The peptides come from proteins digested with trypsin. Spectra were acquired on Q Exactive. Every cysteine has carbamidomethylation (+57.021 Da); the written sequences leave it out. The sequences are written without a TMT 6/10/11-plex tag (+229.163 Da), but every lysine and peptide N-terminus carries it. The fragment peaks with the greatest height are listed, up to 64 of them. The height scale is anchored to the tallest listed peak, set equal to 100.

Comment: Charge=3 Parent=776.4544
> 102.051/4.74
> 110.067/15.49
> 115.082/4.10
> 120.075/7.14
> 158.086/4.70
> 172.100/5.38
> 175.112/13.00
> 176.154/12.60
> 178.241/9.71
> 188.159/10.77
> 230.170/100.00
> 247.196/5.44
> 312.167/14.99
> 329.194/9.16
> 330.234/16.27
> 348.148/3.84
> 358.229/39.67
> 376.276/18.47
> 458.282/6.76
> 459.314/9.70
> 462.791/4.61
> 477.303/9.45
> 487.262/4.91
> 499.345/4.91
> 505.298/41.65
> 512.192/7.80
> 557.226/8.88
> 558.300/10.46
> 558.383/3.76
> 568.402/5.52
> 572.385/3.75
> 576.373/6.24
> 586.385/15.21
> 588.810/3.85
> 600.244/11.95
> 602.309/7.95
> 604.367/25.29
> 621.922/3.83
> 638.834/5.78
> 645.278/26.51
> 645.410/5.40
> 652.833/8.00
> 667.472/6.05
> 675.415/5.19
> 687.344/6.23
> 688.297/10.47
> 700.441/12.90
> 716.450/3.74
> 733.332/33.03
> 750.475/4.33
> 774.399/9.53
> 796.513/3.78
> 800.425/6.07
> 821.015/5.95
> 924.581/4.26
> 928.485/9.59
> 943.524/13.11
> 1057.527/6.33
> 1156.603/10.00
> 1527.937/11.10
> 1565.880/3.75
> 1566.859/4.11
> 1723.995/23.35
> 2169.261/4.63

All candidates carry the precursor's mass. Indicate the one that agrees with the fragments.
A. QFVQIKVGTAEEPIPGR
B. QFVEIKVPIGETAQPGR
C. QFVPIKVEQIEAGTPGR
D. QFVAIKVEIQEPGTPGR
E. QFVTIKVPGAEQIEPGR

QFVPIKVEQIEAGTPGR, labeled C.

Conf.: high, 99%
Interpreted peaks: y3 (329.194) | y5 (487.262) | y6 (558.300) | y7 (687.344) | y8 (800.425) | y9 (928.485) | y10 (1057.527) | y11 (1156.603) | y14 (1723.995) | b1 (358.229) | b2 (505.298) | b3 (604.367) | b6²⁺ (586.385) | b8²⁺ (700.441) | b9 (1527.937) | b10²⁺ (821.015) | y3-NH3 (312.167) | a1 (330.234) | a2 (477.303) | a3 (576.373) | int. PIK (568.402) | int. VPIK (667.472) | int. PIKVE (796.513) | tag ion (230.170)